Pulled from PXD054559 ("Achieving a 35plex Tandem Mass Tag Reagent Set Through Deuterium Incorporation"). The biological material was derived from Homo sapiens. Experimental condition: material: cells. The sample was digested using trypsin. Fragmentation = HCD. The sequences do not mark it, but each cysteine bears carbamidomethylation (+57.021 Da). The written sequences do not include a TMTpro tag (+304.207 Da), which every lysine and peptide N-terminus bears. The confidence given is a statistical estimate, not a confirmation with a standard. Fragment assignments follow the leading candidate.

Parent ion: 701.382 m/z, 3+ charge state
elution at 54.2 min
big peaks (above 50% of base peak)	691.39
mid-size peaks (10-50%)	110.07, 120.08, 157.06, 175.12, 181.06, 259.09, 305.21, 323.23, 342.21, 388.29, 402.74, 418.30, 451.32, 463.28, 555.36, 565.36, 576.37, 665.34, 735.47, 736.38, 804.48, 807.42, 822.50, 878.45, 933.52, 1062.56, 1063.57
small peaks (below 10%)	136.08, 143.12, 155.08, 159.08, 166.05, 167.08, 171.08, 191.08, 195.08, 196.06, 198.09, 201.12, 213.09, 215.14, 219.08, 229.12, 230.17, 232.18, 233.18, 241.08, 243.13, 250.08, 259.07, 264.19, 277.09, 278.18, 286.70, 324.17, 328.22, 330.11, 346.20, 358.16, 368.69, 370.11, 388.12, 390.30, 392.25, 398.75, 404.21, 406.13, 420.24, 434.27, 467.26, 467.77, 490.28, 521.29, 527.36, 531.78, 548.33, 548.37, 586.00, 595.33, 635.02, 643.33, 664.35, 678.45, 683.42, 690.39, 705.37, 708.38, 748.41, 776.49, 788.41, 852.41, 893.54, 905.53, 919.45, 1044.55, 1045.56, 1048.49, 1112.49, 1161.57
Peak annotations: 159.08 internal AS | 191.08 internal M(ox)A-CO | 201.12 internal ID-CO | 215.14 internal LE-CO | 219.08 internal M(ox)A | 229.12 internal ID | 241.08 internal EE-H2O | 243.13 internal LE | 259.07 internal EM(ox)-H2O | 259.09 internal EE | 277.09 internal EM(ox) | 305.21 tag ion | 358.16 internal DLE | 388.12 internal EEM(ox)-H2O | 392.25 b1 | 406.13 internal EEM(ox) | 451.32 y1 | 463.28 b2 | 548.37 a3 | 565.36 y2 | 576.37 b3 | 678.45 y3 | 691.39 b4 | 735.47 y4 | 776.49 a5 | 804.48 b5 | 822.50 y5 | 893.54 y6 | 905.53 a6 | 933.52 b6 | 1044.55 b7-H2O | 1045.56 b7-H2O iso1 | 1062.56 b7 | 1063.57 b7 iso1
Peptide candidates:
1. SAIDLEEM(ox)ASGLNK, 0.99
PTMs: oxidation on M8
Monoisotopic mass: 2101.1222 Da
Matched intensity: 53%
Cleavages seen: 13 of 13
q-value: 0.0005
From protein: Signal recognition particle subunit SRP54 (SRP54, P61011)
Position in protein: 58-71
Species: Homo sapiens
Precursor neutral mass: 2101.124 Da
Order taken from the database: none